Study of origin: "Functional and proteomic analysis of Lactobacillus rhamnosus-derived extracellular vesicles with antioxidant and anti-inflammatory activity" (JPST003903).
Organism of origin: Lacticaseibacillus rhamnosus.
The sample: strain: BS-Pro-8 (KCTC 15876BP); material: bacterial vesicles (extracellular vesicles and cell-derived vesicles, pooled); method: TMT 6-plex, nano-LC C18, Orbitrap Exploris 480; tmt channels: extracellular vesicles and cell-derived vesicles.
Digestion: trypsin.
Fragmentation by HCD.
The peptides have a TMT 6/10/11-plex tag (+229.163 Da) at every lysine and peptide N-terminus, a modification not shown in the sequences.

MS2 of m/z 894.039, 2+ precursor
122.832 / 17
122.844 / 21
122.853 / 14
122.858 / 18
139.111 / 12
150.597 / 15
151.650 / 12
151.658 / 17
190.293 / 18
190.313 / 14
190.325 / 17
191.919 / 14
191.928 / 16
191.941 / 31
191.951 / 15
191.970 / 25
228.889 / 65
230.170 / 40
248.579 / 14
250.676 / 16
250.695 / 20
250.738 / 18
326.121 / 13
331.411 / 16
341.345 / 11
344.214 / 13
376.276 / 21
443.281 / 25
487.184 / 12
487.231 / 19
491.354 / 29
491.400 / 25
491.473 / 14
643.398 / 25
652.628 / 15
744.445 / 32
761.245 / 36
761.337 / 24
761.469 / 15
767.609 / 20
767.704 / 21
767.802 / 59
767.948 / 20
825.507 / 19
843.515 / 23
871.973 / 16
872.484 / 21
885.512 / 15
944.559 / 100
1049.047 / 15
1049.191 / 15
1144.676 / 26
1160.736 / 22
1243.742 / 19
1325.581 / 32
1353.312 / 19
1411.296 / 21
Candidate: NVTVTVPGLATEK, probability 99%
Matched intensity: 27%
Bonds covered: 7 of 12
Observed mass: 1786.063 Da
Order not shown by the fragments: P7-E12
Marked peaks:
* 230.170 = tag ion
* 344.214 = b1
* 376.276 = y1
* 443.281 = b2
* 643.398 = b4
* 744.445 = b5
* 825.507 = b6-18
* 843.515 = b6
* 944.559 = y7
* 1144.676 = y9
* 1243.742 = y10